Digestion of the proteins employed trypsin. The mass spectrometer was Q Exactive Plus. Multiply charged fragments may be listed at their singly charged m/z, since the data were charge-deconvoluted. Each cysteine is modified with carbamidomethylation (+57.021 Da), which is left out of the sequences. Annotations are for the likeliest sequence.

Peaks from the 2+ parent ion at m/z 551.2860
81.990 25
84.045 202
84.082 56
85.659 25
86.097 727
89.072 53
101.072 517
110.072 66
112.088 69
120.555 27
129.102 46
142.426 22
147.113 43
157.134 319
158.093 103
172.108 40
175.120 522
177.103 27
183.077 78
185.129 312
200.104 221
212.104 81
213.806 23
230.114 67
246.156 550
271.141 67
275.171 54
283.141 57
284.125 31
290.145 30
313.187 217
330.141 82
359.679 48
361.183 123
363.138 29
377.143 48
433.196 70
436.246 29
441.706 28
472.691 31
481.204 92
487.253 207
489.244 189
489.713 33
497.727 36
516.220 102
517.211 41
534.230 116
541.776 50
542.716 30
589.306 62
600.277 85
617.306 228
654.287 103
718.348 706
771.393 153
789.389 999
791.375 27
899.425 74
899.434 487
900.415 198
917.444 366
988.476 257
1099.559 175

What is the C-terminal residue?
R, arginine.

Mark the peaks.
84.045 is Q-17 immonium, 86.097 is L/I immonium, 101.072 is Q immonium, 112.088 is R-17 immonium, 157.134 is a2, 158.093 is y1-17, 172.108 is internal-AQ-28, 175.120 is y1, 185.129 is b2, 200.104 is internal-AQ, 212.104 is internal-TQ-18, 230.114 is internal-TQ, 246.156 is y2, 271.141 is internal-AQA, 313.187 is b3, 359.679 is y6^2+, 361.183 is y3, 489.244 is y4, 600.277 is y5-17, 617.306 is y5, 718.348 is y6, 789.389 is y7, 899.434 is y8-18, 900.415 is y8-17, 917.444 is y8, 988.476 is y9

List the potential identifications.
IAQATQQDAR [confident, 99%]

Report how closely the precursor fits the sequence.
Against the calculated m/z of 551.2860, the error is 0.0 ppm.